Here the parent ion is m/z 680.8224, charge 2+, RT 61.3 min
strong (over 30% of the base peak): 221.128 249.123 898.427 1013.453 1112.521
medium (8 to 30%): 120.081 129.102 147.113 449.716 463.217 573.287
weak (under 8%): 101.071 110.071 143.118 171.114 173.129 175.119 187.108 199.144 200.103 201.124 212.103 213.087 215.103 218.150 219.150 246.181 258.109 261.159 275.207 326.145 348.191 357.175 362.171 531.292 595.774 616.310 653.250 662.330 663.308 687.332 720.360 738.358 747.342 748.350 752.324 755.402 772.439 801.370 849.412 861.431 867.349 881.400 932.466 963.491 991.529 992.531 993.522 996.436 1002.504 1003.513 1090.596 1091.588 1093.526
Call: TFVDPNNPDDVK, high
Molecular formula: C59H89N15O22 | Calculated mass: 1359.6307 Da | Explained intensity: 74% | Backbone bonds with an ion: 8 of 11 | Source protein: Conserved hypothetical exported protein (pRL70182, Q1M9L4) | Taxon: Rhizobium johnstonii | Precursor neutral mass: 1359.630 Da
Peak identities: Imm-F (120.081) | y1-H2O (129.102) | y1 (147.113) | int(VD-CO) (187.108) | int(PN) (212.103) | int(DP) (213.087) | int(VD) (215.103) | a2 (221.128) | y2 (246.181) | b2 (249.123) | int(PNN) (326.145) | b3 (348.191) | int(FVD) (362.171) | y8 2+ (449.716) | b4 (463.217) | y5 (573.287) | int(PNNPDD) (653.250) | y6 (687.332) | y7 (801.370) | y8-NH3 (881.400) | y8 (898.427) | y9 (1013.453) | y10 (1112.521)

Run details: The protease here was trypsin. The fragmentation method was HCD, and the measurements were made on Orbitrap Exploris 480.